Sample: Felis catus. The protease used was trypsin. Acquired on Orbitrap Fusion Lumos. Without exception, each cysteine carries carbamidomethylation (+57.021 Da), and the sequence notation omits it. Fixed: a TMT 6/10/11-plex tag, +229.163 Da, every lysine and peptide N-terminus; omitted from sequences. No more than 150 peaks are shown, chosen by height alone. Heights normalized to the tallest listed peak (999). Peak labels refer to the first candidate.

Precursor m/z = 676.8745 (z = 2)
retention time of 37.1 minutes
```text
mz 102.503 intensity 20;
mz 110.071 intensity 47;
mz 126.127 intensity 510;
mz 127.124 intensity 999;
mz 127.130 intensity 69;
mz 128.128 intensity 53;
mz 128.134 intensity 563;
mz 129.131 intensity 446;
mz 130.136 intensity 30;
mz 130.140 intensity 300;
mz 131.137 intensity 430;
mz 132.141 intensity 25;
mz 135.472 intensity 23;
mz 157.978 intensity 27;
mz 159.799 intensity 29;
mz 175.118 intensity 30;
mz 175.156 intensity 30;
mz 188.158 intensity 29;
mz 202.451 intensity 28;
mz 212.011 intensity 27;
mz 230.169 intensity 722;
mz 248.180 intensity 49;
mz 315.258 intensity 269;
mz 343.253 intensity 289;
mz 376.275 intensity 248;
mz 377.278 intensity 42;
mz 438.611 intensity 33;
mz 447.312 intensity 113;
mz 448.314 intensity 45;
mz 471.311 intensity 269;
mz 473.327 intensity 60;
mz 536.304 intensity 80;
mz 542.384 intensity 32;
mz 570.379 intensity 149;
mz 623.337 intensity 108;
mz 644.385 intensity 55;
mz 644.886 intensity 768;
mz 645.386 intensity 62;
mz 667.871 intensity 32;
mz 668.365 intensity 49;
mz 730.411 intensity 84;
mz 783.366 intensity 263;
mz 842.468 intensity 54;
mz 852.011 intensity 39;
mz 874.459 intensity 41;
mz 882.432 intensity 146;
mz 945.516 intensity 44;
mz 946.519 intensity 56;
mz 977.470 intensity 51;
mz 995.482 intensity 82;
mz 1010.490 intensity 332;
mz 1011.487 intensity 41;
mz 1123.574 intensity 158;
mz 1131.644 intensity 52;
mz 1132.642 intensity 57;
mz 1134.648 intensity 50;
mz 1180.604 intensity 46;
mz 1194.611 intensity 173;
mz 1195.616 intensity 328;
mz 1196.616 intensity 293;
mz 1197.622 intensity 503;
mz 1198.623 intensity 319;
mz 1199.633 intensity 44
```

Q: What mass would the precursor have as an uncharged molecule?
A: 1351.734 Da. Working: subtract the proton mass 1.00728 from the m/z, then multiply by 2.

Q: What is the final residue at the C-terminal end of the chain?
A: Lysine, i.e. K.

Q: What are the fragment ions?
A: 126.127 reporter, 127.124 reporter, 127.130 reporter, 128.128 reporter, 128.134 reporter, 129.131 reporter, 130.136 reporter, 130.140 reporter, 131.137 reporter, 132.141 reporter M+1, 230.169 tag ion, 315.258 a(1), 343.253 b(1), 376.275 y(1), 377.278 y(1) M+1, 471.311 b(2), 536.304 y(2), 542.384 a(3), 570.379 b(3), 623.337 y(3), 667.871 p-H2O++, 668.365 p-NH3++, 730.411 b(4), 783.366 y(4), 882.432 y(5), 977.470 b(6), 1010.490 y(6), 1011.487 y(6) M+1

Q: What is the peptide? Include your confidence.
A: IQVCSCK
Conf.: high, 99%

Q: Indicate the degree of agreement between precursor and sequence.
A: We calculate m/z 676.8752, so the error is -1.0 ppm.

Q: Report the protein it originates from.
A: Cadherin-13 (CDH13, A0ABI7WFR5), residues 681 to 687.